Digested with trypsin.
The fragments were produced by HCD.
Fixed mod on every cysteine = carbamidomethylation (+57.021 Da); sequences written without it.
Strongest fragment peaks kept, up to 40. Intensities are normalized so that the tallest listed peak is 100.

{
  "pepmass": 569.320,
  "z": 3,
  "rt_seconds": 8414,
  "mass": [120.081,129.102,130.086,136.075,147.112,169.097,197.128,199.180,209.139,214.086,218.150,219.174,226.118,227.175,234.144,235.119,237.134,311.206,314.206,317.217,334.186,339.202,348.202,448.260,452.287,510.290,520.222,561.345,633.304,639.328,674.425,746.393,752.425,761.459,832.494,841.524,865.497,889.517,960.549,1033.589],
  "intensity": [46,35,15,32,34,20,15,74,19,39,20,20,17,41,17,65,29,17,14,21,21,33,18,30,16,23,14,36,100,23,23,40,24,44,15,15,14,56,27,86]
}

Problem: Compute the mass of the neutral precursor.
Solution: Taking the proton mass 1.00728 off the m/z and then multiplying by 3 gives 1704.938 Da.

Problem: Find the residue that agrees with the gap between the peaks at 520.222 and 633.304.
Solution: The spacing comes out at 113.082. That corresponds to leucine or isoleucine (L/I), residue mass 113.084.

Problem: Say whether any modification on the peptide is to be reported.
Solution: Yes, it carries oxidation on M2.

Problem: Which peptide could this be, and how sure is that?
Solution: FM[+15.9949]PAGLIAGASLLMVAK
Conf.: 0.90

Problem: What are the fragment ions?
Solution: [(633.30, "b6"), (199.18, "int(LI-CO)"), (889.52, "y9"), (120.08, "F immonium"), (761.46, "y7"), (227.18, "int(LI)"), (746.39, "b7"), (561.35, "y5"), (129.10, "y1-H2O"), (147.11, "y1"), (339.20, "int(PAGL)"), (448.26, "y4"), (960.55, "y10"), (674.43, "y6"), (317.22, "y3"), (218.15, "y2"), (169.10, "int(PA)"), (226.12, "int(PAG)"), (452.29, "int(PAGLI)"), (832.49, "y8"), (130.09, "y1-NH3"), (314.21, "int(SLL)"), (520.22, "b5")]

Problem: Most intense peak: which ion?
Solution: The identity of the m/z 633.304 peak is b6: the first 6 residues (FMPAGL), charge 1+.

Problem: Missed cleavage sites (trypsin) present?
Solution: None were missed.

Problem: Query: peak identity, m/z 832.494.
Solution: m/z 832.494 is assigned as y8, that is, the last 8 residues (ASLLMVAK), charge 1+.

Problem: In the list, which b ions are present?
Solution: b5, b6 and b7.